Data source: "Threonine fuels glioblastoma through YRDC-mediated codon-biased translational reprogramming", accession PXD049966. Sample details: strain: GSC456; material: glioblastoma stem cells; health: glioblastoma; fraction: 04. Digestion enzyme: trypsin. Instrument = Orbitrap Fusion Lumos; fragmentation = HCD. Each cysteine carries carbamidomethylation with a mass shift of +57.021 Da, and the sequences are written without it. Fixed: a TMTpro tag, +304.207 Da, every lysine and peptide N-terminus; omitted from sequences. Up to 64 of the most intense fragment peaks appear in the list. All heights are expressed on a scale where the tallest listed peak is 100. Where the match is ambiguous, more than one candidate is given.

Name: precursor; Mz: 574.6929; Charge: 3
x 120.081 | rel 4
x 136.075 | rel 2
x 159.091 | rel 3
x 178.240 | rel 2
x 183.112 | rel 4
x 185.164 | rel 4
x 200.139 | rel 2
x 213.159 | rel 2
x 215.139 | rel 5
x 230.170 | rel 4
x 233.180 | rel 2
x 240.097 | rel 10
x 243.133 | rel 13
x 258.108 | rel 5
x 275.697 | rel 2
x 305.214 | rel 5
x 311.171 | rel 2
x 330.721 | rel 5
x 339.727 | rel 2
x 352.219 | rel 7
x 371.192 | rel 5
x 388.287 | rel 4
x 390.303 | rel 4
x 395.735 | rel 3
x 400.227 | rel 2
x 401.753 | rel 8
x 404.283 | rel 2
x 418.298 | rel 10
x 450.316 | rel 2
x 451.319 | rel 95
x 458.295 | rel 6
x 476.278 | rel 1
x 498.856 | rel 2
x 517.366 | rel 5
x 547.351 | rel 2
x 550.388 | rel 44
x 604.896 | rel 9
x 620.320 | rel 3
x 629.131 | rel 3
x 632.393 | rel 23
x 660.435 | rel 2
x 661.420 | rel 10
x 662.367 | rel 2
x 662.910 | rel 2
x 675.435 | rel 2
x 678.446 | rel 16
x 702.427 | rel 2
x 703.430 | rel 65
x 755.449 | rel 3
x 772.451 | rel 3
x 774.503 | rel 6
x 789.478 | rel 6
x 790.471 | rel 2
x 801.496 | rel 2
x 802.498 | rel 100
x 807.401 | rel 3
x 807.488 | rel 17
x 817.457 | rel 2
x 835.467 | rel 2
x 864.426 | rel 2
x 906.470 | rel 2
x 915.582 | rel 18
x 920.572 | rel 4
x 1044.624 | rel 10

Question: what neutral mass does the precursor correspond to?
Applying (m/z − 1.00728) × 3 yields 1721.057 Da.

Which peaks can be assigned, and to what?
185.164 (int VI-CO); 213.159 (int VI); 215.139 (int IE-CO); 240.097 (int EQ-H2O); 243.133 (int IE); 258.108 (int EQ); 275.697 (y(2)++); 305.214 (tag ion); 339.727 (y(3)++); 371.192 (int IEQ); 390.303 (a(1)); 395.735 (y(4)-NH3++); 418.298 (b(1)); 451.319 (y(1)); 517.366 (b(2)); 550.388 (y(2)); 632.393 (b(3)); 660.435 (y(3)-H2O); 661.420 (y(3)-NH3); 675.435 (a(4)); 678.446 (y(3)); 703.430 (b(4)); 774.503 (a(5)); 789.478 (y(4)-H2O); 802.498 (b(5)); 807.488 (y(4)); 915.582 (b(6)); 920.572 (y(5)); 1044.624 (b(7))

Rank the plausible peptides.
IVDAVIEQVK
Reliability: 0.99
Lower-ranked matches: none close

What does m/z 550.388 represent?
m/z 550.388 is labelled y(2), which refers to the last 2 residues (VK), charge 1+.

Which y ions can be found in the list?
y1, y2, y3, y4 and y5.

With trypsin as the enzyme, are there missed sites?
There are none.

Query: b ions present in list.
b1, b2, b3, b4, b5, b6 and b7.